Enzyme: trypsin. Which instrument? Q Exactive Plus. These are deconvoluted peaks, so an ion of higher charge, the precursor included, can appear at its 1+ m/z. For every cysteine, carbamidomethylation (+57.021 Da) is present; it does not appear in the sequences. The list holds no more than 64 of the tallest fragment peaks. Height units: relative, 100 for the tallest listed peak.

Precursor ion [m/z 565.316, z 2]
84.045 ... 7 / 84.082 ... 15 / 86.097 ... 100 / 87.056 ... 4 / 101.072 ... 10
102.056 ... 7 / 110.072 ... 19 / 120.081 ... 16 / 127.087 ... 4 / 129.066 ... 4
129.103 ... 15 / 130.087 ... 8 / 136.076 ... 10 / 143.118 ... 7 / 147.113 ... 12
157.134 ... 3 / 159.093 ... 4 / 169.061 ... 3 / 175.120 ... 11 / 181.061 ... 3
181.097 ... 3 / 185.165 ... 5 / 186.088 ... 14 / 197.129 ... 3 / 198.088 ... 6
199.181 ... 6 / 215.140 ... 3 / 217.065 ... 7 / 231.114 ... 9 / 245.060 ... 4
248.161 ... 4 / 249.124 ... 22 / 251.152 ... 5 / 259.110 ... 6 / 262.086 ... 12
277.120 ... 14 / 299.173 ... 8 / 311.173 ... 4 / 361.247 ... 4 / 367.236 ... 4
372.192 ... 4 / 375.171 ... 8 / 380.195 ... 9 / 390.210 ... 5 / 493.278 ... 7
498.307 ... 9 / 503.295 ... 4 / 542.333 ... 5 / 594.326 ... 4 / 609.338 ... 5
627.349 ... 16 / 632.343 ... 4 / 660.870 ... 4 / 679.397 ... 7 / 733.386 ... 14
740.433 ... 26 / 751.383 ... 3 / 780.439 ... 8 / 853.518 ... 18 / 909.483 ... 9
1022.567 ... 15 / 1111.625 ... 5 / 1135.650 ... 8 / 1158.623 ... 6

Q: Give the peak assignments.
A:
147.11  y1
248.16  y2
361.25  y3
498.31  y4
627.35  y5
740.43  y6
853.52  y7
277.12  b2
129.10  y1-H2O
130.09  y1-NH3
609.34  y5-H2O
259.11  b2-H2O
372.19  b3-H2O
751.38  b6-H2O
102.06  a1
249.12  a2
197.13  int LT-H2O
215.14  int LT
251.15  int HL
380.20  int IEH
493.28  int IIEH
84.05  immonium E-H2O
84.08  immonium K-NH3
86.10  immonium L/I
110.07  immonium H
120.08  immonium F

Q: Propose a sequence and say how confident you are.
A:
1) EFIIEHLTK [firm, 99%]